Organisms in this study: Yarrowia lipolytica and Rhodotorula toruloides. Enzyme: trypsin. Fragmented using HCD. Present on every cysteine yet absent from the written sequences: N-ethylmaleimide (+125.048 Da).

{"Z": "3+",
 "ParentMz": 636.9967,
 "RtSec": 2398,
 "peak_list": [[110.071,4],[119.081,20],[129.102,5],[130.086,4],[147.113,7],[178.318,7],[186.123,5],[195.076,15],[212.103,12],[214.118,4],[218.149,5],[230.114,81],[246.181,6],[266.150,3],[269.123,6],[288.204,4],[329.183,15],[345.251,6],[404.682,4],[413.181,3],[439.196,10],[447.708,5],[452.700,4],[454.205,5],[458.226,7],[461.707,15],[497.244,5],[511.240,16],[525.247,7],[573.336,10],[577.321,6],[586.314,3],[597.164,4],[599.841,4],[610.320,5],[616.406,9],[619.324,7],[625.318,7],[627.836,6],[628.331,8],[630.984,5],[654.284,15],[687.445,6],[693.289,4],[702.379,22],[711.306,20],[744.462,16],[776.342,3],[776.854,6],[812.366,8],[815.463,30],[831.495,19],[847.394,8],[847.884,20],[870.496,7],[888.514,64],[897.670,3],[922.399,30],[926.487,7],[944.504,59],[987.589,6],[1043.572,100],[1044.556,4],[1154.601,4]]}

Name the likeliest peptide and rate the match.
ASHSAAEGPNVGSGASAIVVK
Confidence: 99%

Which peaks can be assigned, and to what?
888.514,y10
922.399,b10
711.306,b8
831.495,y9
744.462,y8
511.240,b11++
654.284,b7
461.707,b10++
616.406,y6
525.247,b6
147.113,y1
870.496,y10-H2O
269.123,int GPN
987.589,y11
345.251,y3
246.181,y2
687.445,y7
497.244,a6
454.205,b5
129.102,y1-H2O
599.841,y13++
130.086,y1-NH3
693.289,b8-H2O
404.682,b9++
110.071,imm(H)
452.700,b10-H2O++
Another precursor seems to contribute: TQVELENQIAK (2+), giving y2 218.149, b2 230.114, b3 329.183, b4 458.226, y5 573.336, y6 702.379, y7 815.463, y8 944.504, y9 1043.572